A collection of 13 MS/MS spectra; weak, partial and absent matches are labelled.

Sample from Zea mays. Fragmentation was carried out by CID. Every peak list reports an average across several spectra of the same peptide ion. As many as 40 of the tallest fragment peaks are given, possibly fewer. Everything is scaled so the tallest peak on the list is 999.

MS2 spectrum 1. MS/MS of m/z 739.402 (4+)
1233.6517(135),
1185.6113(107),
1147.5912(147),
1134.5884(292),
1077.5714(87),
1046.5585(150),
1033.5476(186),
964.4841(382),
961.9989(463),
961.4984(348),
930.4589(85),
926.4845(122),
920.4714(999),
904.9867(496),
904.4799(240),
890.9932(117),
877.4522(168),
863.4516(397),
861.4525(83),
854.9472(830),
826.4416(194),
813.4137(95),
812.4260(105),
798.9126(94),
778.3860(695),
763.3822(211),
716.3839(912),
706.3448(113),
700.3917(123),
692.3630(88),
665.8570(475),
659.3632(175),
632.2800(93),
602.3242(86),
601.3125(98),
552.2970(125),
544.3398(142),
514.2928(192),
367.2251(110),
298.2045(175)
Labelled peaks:
544.34 → y(6)
659.36 → y(7) +D
716.38 → y(8) +G
863.45 → y(9) +F
920.47 → y(10) +G
1033.55 → y(11) +L
1147.59 → y(12) +N
298.20 → b(3) +LAL
1185.61 → b(12)
826.44 → b(17)^2
854.95 → b(18)^2 +G
904.48 → b(19)^2 +V
961.50 → b(20)^2 +N
1046.56 → b(22)^2 +LG
904.99 → b(19)^2 M+1
962.00 → b(20)^2 M+1
Candidate: LALVGDAAHTVHPLAGQGVNLGFGDAAALAK
Estimated probability: 90%
Backbone bonds with an ion: 11 of 30
Stretches of unproven order: L1-L3, V4-H12, P13-Q17, A26-K31

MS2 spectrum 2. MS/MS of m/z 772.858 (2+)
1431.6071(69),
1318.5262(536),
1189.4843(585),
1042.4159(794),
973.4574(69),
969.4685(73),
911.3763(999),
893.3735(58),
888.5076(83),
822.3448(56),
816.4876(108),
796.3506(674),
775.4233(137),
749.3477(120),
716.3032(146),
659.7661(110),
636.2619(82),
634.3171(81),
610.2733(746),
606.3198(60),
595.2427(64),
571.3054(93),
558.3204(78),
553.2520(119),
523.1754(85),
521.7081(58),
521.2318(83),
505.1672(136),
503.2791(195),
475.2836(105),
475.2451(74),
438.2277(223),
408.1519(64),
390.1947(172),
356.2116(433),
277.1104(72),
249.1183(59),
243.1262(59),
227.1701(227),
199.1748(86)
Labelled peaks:
438.23 → y(4)
553.25 → y(5) +D
610.27 → y(6) +G
796.35 → y(7) +W
911.38 → y(8) +D
1042.42 → y(9) +M
521.71 → y(9)^2
1189.48 → y(10) +F
595.24 → y(10)^2
1318.53 → y(11) +E
659.77 → y(11)^2
1431.61 → y(12) +L
716.30 → y(12)^2
227.17 → b(2) +IL
356.21 → b(3) +E
503.28 → b(4) +F
634.32 → b(5) +M
749.35 → b(6) +D
893.37 → y(8)-18
199.17 → a(2)
475.28 → a(4)
606.32 → a(5)
243.13 → LE internal
249.12 → EF-28 internal
277.11 → EF internal
390.19 → LEF internal
408.15 → EFM internal
521.23 → LEFM internal
523.18 → EFMD internal
Candidate: ILEFMDWGDYGAK
Estimated probability: 99%
Backbone bonds with an ion: 9 of 12
Stretches of unproven order: Y10-K13

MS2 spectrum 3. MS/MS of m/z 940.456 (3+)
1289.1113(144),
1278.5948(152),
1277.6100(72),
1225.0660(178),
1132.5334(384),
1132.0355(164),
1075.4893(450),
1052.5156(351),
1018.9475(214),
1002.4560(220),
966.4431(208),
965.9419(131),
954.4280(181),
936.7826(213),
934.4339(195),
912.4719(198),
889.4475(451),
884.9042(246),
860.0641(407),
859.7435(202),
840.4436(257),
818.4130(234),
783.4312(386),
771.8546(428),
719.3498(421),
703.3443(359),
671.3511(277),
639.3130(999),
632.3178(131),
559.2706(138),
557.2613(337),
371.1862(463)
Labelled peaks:
632.32 → y(5)
719.35 → y(6) +S
818.41 → y(7) +V
889.45 → y(8) +A
1052.52 → y(9) +Y
1277.61 → y(11) +PQ
639.31 → y(11)^2
703.34 → y(12)^2 +Q
954.43 → y(16)^2
1018.95 → y(17)^2 +E
1075.49 → y(18)^2 +I
1132.04 → y(19)^2 +L
1225.07 → y(20)^2 +W
1289.11 → y(21)^2 +Q
859.74 → y(21)^3
371.19 → b(3) +LEQ
557.26 → b(4) +W
783.43 → b(6) +LI
912.47 → b(7) +E
771.85 → b(12)^2
965.94 → b(15)^2 +PQY
934.43 → precursor-18^3
860.06 → y(21)^3 M+1
966.44 → b(15)^2 M+1
1132.53 → y(19)^2 M+1
Candidate: LEQWLIEN[Deamidated]HSYQPQYAVSELNEK
Estimated probability: 65%
Next best: LEQWLIENHSYQ[Deamidated]PQYAVSELNEK, 30%
The fragments leave the site open.

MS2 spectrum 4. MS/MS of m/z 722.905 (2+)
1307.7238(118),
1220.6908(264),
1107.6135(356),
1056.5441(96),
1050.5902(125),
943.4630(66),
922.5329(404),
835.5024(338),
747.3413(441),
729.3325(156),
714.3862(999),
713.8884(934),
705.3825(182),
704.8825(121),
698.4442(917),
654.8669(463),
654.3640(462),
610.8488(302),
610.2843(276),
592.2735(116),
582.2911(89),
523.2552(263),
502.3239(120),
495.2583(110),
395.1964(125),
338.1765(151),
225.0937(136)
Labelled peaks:
502.32 → y(4)
698.44 → y(6) +PV
835.50 → y(7) +H
922.53 → y(8) +S
1050.59 → y(9) +Q
1107.61 → y(10) +G
1220.69 → y(11) +L
610.85 → y(11)^2
1307.72 → y(12) +S
654.36 → y(12)^2
225.09 → b(2) +HS
338.18 → b(3) +L
395.20 → b(4) +G
523.26 → b(5) +Q
610.28 → b(6) +S
747.34 → b(7) +H
943.46 → b(9) +PV
1056.54 → b(10) +L
592.27 → b(6)-18
729.33 → b(7)-18
495.26 → a(5)
582.29 → a(6)
713.89 → precursor-18^2
714.39 → precursor-17^2
654.87 → y(12)^2 M+1
Candidate: HSLGQSHPVLLTR
Estimated probability: 99%
Backbone bonds with an ion: 9 of 12
Stretches of unproven order: P8-V9, L11-R13

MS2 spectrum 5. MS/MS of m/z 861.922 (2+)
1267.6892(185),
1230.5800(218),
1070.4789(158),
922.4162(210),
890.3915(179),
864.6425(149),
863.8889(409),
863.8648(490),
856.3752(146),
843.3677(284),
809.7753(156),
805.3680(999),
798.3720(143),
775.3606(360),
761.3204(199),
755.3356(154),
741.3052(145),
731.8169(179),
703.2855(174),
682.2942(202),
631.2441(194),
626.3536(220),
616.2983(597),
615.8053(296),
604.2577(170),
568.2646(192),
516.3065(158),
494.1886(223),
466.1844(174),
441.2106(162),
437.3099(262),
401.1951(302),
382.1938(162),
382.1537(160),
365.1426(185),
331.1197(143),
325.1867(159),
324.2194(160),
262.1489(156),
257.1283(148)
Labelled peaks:
682.29 → y(6)
856.38 → y(8) +SS
805.37 → y(16)^2
324.22 → b(3) +IPL
437.31 → b(4) +I
Candidate: IPLIGC[Carbamidomethyl]GGVSSGEDAYK
Estimated probability: 90%
Backbone bonds with an ion: 5 of 16
Stretches of unproven order: P2-L3, G5-V9, G12-K17

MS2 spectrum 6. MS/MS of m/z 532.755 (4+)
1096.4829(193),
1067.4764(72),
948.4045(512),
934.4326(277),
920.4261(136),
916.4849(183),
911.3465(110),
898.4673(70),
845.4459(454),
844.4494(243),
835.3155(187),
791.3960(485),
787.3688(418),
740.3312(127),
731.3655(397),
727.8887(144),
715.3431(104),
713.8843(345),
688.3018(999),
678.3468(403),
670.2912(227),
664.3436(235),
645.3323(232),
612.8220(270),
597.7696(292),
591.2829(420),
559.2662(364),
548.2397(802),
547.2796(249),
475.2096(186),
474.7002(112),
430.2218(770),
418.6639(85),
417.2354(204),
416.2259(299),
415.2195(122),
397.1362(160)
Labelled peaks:
430.22 → y(4)
559.27 → y(5) +E
688.30 → y(6) +E
787.37 → y(7) +V
934.43 → y(8) +F
415.22 → b(4)
948.40 → b(9)
474.70 → b(9)^2
548.24 → b(10)^2 +F
597.77 → b(11)^2 +V
670.29 → y(6)-18
397.14 → HGSD internal
Candidate: IATEHHGSDFVFVEEPDAK
Estimated probability: 90%
Backbone bonds with an ion: 8 of 18
Stretches of unproven order: I1-E4, H5-D9, P16-K19

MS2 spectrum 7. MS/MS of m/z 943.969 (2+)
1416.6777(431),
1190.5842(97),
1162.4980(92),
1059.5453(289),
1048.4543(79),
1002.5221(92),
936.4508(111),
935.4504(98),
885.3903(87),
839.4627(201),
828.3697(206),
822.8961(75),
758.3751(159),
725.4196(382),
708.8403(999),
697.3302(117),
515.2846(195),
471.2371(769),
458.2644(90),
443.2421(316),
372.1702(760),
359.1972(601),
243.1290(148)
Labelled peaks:
359.20 → y(3) +PSR
458.26 → y(4) +V
515.28 → y(5) +G
725.42 → y(7) +PL
839.46 → y(8) +N
1002.52 → y(9) +Y
1059.55 → y(10) +G
1190.58 → y(11) +M
1416.68 → y(13) +PE
708.84 → y(13)^2
758.38 → y(14)^2 +V
822.90 → y(15)^2 +E
243.13 → b(2) +LE
372.17 → b(3) +E
471.24 → b(4) +V
697.33 → b(6) +PE
828.37 → b(7) +M
885.39 → b(8) +G
1048.45 → b(9) +Y
1162.50 → b(10) +N
443.24 → a(4)
935.45 → precursor-17^2
Candidate: LEEVPEMGYNPLGVPSR
Estimated probability: 99%
Backbone bonds with an ion: 11 of 16
Stretches of unproven order: L1-E2, P5-E6, P11-L12, P15-R17

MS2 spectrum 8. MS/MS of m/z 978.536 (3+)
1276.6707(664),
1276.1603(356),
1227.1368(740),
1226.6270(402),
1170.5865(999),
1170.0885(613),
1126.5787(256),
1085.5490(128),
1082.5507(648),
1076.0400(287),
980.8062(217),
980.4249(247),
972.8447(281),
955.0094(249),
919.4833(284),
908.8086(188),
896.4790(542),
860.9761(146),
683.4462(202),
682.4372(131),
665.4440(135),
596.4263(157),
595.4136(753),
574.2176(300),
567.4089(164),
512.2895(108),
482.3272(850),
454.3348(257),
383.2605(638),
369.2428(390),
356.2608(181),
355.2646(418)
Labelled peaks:
512.29 → y(4)
896.48 → y(8)
1082.55 → y(10) +DA
1076.04 → y(21)^2
1126.58 → y(22)^2 +T
1170.09 → y(23)^2 +S
1226.63 → y(24)^2 +I
1276.16 → y(25)^2 +V
383.26 → b(4)
482.33 → b(5) +V
595.41 → b(6) +I
682.44 → b(7) +S
355.26 → a(4)
454.33 → a(5)
972.84 → precursor-17^3
369.24 → VGLV internal
596.43 → b(6) M+1
1170.59 → y(23)^2 M+1
1227.14 → y(24)^2 M+1
1276.67 → y(25)^2 M+1
Candidate: IVGLVISTNEAPSSLGSIIDAPSSLHISR
Estimated probability: 90%
Backbone bonds with an ion: 8 of 28
Stretches of unproven order: I1-L4, N9-I19, D20-A21, P22-L25, H26-R29

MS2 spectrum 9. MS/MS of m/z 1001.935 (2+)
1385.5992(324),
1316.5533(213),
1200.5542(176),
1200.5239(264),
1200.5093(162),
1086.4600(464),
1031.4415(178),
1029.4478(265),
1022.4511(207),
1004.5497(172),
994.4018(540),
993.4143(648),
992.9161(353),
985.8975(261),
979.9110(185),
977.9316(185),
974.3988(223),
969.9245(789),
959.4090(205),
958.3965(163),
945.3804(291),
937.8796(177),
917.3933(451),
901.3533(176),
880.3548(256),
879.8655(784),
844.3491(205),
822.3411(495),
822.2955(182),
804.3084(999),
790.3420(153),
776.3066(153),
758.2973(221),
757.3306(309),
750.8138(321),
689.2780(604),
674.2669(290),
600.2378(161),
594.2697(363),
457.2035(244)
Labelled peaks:
457.20 → y(3) +M[Oxidation]YK
594.27 → y(4) +H
757.33 → y(5) +Y
844.35 → y(6) +S
958.40 → y(7) +N
1029.45 → y(8) +A
1086.46 → y(9) +G
1385.60 → y(12) +ADI
822.34 → y(15)^2 +GSN
879.87 → y(16)^2 +D
945.38 → y(17)^2 +M
689.28 → b(7)
804.31 → b(8) +D
917.39 → b(9) +I
974.40 → b(10) +G
1022.45 → y(9)-64
790.34 → y(15)-64^2
600.24 → b(6)-18
776.31 → a(8)
969.92 → precursor-64^2
992.92 → precursor-18^2
993.41 → precursor-17^2
880.35 → y(16)^2 M+1
Candidate: IMDGSNADIGANSYHM[Oxidation]YK
Estimated probability: 99%
Backbone bonds with an ion: 13 of 17
Stretches of unproven order: G4-N6, M16-K18

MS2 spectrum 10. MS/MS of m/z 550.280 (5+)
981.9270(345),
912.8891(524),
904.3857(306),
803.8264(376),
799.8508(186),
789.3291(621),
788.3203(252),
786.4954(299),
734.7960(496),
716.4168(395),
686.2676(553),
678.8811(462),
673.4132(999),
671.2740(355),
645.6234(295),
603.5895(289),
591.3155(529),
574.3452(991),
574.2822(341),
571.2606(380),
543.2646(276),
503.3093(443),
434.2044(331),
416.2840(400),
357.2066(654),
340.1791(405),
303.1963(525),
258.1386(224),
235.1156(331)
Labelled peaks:
303.20 → y(3) +VGK
416.28 → y(4) +I
503.31 → y(5) +S
574.35 → y(6) +A
673.41 → y(7) +V
786.50 → y(8) +I
678.88 → y(13)^2
357.21 → b(3) +KLD
591.32 → b(5) +PH
912.89 → b(15)^2
340.18 → b(3)-17
574.28 → b(5)-17
904.39 → b(15)-17^2
235.12 → PH internal
258.14 → VAS internal
434.20 → PHAQ internal
571.26 → PHAQH internal
788.32 → PHFYDQ internal
Candidate: KLDPHFYDQSC[Carbamidomethyl]PHAQHIVASIVGK
Estimated probability: 90%
Backbone bonds with an ion: 10 of 23
Stretches of unproven order: K1-D3, P4-H5, F6-C11, P12-Q15, V22-K24

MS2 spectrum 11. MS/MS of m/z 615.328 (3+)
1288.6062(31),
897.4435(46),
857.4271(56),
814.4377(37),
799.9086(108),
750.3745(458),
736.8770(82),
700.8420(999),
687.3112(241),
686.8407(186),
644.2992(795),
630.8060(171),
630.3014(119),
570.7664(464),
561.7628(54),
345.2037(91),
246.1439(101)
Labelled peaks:
246.14 → y(2) +NI
687.31 → b(6)
897.44 → b(8) +PI
570.77 → b(11)^2 +GAD
644.30 → b(12)^2 +F
700.84 → b(13)^2 +L
750.37 → b(14)^2 +V
799.91 → b(15)^2 +V
561.76 → b(11)-18^2
Candidate: HPSDHLPIGADFLVVNI
Estimated probability: 90%
Backbone bonds with an ion: 7 of 16
Stretches of unproven order: H1-L6, P7-I8, G9-D11, N16-I17

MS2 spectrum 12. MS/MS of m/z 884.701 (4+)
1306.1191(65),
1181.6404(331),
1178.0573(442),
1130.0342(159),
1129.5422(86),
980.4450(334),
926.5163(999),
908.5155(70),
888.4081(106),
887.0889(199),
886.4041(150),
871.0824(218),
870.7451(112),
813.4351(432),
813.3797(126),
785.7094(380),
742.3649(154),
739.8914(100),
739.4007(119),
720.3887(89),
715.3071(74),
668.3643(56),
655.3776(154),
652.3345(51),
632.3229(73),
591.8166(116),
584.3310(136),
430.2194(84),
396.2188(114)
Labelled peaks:
742.36 → y(6)
813.38 → y(7) +A
715.31 → y(13)^2
980.45 → y(18)^2
1129.54 → y(22)^2
1178.06 → y(23)^2 +P
785.71 → y(23)^3
870.75 → y(26)^3 +PAS
584.33 → b(5)
655.38 → b(6) +A
813.44 → b(8) +TG
926.52 → b(9) +L
1181.64 → b(12) +PAS
668.36 → b(14)^2 +PG
739.40 → b(16)^2 +AA
908.52 → b(9)-18
396.22 → PGAAV internal
739.89 → b(16)^2 M+1
871.08 → y(26)^3 M+1
1130.03 → y(22)^2 M+1
Candidate: KDQVIATGLPASPGAAVGQVVFTAEDAEAWHSQGK
Estimated probability: 90%
Backbone bonds with an ion: 12 of 34
Stretches of unproven order: K1-I5, T7-G8, P10-S12, G18-F22, T23-E28, W30-K35

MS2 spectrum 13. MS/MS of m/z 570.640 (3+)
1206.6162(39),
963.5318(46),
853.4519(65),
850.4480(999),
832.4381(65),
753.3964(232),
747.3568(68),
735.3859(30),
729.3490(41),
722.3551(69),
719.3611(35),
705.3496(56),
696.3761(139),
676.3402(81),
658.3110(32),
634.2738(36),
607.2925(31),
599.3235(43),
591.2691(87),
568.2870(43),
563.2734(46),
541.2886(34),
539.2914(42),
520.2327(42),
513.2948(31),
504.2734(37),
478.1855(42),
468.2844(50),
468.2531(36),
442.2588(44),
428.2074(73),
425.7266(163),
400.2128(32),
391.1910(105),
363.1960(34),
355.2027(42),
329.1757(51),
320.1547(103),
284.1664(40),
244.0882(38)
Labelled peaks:
284.17 → y(2) +HK
355.20 → y(3) +A
468.28 → y(4) +L
599.32 → y(5) +M
696.38 → y(6) +P
753.40 → y(7) +G
850.45 → y(8) +P
425.73 → y(8)^2
963.53 → y(9) +I
1206.62 → y(12) +GDA
320.15 → b(3) +GVY
391.19 → b(4) +A
504.27 → b(5) +I
747.36 → b(8) +GDA
658.31 → b(7)-18
729.35 → b(8)-18
363.20 → a(4)
719.36 → a(8)
244.09 → GDA internal
Candidate: GVYAIGDAIPGPMLAHK
Estimated probability: 99%
Backbone bonds with an ion: 11 of 16
Stretches of unproven order: G1-Y3, G6-A8, H16-K17